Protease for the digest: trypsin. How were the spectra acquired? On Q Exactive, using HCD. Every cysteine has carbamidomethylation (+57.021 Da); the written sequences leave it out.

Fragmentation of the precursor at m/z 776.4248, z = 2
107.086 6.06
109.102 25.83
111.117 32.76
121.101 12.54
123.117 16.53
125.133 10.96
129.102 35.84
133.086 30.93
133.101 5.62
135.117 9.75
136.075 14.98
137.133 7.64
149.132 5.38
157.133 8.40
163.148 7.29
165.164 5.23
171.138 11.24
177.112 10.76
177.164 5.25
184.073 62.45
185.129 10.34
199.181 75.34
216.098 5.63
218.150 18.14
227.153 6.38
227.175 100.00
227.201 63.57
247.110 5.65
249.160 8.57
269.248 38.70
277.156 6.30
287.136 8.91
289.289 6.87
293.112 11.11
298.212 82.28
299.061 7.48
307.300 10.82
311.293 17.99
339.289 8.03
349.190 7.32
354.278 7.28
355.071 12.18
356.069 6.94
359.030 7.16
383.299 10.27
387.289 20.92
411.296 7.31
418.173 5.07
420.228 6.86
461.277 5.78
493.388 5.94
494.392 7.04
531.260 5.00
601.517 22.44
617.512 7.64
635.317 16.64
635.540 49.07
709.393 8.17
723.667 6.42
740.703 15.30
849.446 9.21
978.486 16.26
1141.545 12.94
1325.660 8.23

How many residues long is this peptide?
It has 14 residues.

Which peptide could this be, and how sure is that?
LLALYETISQAMKA (near certain)

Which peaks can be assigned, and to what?
immonium Y = 136.075, a2 = 199.181, y2 = 218.150, b2 = 227.175, internal-SQA = 287.136, b3 = 298.212, y3 = 349.190, a4 = 383.299, b4 = 411.296, internal-SQAM = 418.173, y4 = 420.228, internal-LALY = 461.277, y5-NH3 = 531.260, y6 = 635.317, y8 = 849.446, y9 = 978.486, y10 = 1141.545, y12 = 1325.660

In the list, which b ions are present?
b2, b3 and b4.